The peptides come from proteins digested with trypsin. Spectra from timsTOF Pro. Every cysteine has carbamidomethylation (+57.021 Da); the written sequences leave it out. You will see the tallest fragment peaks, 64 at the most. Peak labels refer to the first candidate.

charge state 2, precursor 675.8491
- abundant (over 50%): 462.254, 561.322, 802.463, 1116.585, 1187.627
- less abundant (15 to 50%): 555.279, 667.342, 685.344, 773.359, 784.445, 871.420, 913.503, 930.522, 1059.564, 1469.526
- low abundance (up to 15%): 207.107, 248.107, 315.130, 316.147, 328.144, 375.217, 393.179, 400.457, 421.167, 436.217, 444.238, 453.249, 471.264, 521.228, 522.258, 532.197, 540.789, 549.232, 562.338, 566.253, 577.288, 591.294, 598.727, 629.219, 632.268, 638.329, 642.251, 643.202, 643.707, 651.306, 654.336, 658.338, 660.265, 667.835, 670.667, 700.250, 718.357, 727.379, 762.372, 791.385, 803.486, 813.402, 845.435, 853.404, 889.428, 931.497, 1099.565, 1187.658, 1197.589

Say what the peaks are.
462.254 [y4]; 561.322 [y5 +V]; 802.463 [y7 +QI]; 930.522 [y8 +Q]; 1059.564 [y9 +E]; 1116.585 [y10 +G]; 1187.627 [y11 +A]; 421.167 [b4]; 549.232 [b5 +Q]; 784.445 [y7-H2O]; 913.503 [y8-NH3]; 1099.565 [y10-NH3]; 532.197 [b5-NH3]; 660.265 [b6-NH3]; 871.420 [b8-H2O]; 315.130 [int(GEQ)]; 316.147 [int(VSE)]

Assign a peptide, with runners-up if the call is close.
1. YAGEQQIVSEVK (99%)

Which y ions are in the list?
y4, y5, y7, y8, y9, y10 and y11.

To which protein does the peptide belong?
Apolipoprotein B-100 isoform X1 (apobb.1, A0A1S3M8X5, Salmo salar), residues 2427 to 2438 (shared; other genes: 1).

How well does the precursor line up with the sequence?
From the calculated m/z, 675.8486, an error of +0.7 ppm follows.